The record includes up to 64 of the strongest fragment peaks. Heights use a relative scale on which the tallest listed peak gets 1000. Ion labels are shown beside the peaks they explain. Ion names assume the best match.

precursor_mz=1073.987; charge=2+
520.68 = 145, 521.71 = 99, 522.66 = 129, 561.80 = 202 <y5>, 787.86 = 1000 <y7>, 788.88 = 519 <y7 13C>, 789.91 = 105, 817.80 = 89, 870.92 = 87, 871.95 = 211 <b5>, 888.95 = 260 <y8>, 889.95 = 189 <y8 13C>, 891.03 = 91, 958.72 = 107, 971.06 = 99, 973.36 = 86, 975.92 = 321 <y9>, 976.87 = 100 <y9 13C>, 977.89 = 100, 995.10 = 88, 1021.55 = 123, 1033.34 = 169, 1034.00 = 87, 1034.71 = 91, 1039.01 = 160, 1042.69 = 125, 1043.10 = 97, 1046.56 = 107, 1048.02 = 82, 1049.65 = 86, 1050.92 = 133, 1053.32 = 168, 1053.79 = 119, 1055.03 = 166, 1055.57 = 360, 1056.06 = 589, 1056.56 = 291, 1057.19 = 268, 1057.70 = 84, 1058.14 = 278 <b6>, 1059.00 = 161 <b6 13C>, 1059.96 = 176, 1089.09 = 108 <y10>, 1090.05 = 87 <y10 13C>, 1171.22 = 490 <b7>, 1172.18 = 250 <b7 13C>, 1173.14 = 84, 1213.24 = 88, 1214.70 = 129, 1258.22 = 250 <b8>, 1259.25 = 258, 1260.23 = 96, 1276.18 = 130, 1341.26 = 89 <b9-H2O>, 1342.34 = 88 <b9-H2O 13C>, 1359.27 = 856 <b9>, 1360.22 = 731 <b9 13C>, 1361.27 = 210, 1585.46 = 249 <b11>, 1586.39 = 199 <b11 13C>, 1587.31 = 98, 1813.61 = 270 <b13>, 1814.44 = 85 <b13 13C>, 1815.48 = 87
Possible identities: {"[+229.1629]-NDYSYWLSTPEPMPMS": "low"}
Precursor neutral mass: 2145.959 Da

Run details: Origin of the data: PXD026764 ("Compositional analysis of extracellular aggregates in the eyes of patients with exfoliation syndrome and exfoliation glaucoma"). The sample originates from Homo sapiens. Lens capsule and aqueous humor from cataract surgery patients with exfoliation syndrome or exfoliation glaucoma were compared with cataract controls using TMT proteomics. The aim was to define the composition of exfoliation material and find biomarkers. Protein digestion was performed with trypsin. Instrument used: Orbitrap Fusion. Fragmentation used: CID. Expect fragment mass errors of up to 0.5 m/z.